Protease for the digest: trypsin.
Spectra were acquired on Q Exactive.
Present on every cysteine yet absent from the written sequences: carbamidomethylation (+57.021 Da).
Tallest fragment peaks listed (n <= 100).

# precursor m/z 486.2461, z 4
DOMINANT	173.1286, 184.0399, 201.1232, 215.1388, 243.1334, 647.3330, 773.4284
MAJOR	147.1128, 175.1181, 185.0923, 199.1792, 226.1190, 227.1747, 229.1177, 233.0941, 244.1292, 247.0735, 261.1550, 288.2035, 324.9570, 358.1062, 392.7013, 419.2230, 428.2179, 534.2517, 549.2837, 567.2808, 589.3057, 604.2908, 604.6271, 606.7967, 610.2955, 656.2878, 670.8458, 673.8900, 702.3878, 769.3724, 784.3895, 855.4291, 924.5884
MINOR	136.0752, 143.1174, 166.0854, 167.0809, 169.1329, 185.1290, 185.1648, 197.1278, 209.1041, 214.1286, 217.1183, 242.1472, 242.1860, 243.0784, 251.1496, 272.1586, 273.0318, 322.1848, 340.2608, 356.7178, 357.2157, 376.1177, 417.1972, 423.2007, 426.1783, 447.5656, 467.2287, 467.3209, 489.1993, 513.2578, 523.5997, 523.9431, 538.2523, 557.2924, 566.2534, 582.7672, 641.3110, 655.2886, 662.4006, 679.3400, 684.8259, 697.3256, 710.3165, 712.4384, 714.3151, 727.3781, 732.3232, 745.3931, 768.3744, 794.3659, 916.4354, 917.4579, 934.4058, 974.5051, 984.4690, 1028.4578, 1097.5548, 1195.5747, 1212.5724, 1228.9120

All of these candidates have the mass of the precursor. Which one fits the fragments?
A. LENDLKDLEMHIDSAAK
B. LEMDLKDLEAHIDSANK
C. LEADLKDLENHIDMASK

B

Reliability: 99%
Explained peaks: y1 147.1128; a2 215.1388; b2 243.1334; y2-17 244.1292; y2 261.1550; internal-AHI 322.1848; internal-EMD-18 358.1062; internal-EMD 376.1177; y7^2 392.7013; y4 419.2230; b7^2 423.2007; y8^2 428.2179; y12^3 447.5656; b4 489.1993; y14^3 523.5997; y5 534.2517; y10^2 549.2837; y15^3 567.2808; y11^2 606.7967; y16^3 610.2955; y6 647.3330; y12^2 670.8458; y13^2 727.3781; y7 784.3895; y8 855.4291; y9 984.4690; y10 1097.5548; y11 1212.5724